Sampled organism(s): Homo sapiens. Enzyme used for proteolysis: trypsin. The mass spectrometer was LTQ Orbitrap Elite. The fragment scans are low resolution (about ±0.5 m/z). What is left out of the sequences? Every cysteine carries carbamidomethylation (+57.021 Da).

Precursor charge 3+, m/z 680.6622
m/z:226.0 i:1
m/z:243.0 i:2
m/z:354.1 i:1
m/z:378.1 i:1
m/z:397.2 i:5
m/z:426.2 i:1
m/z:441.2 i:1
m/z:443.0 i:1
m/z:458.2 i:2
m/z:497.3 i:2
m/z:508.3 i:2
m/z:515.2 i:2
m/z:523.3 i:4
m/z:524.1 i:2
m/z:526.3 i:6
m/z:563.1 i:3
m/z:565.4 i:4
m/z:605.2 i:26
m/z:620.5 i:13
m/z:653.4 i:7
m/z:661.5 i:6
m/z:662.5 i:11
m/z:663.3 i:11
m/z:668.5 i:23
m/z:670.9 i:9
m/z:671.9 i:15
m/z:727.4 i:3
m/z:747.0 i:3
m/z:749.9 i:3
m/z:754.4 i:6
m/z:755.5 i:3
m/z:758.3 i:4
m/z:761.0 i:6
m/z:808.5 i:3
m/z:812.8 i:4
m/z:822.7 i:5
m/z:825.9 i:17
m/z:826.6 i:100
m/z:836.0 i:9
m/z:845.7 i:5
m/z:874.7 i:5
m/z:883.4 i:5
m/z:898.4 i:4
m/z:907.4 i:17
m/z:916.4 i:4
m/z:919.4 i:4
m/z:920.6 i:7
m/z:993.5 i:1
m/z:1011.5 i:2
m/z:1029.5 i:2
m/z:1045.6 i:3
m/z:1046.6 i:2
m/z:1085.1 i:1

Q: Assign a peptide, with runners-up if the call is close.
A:
- ELESQISELQEDLESER[Label:13C(6)] (confidence 0.99)

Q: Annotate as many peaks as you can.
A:
y3 397.2
y4 526.3
y6 754.4
y7 883.4
y11²⁺ 670.9
y12²⁺ 727.4
b2 243.0
b8 916.4
b9 1029.5
b9²⁺ 515.2
y8-H2O²⁺ 497.3
y14-H2O²⁺ 825.9
y14-NH3²⁺ 826.6
b8-H2O 898.4
y6+i 755.5

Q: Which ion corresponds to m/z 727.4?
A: The m/z 727.4 peak is y12²⁺, meaning the last 12 residues (ISELQEDLESER), charge 2+.

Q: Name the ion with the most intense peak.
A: The signal at m/z 826.6 corresponds to y14-NH3²⁺, namely the last 14 residues (SQISELQEDLESER), charge 2+ after loss of ammonia.

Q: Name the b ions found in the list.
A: b2, b8 and b9.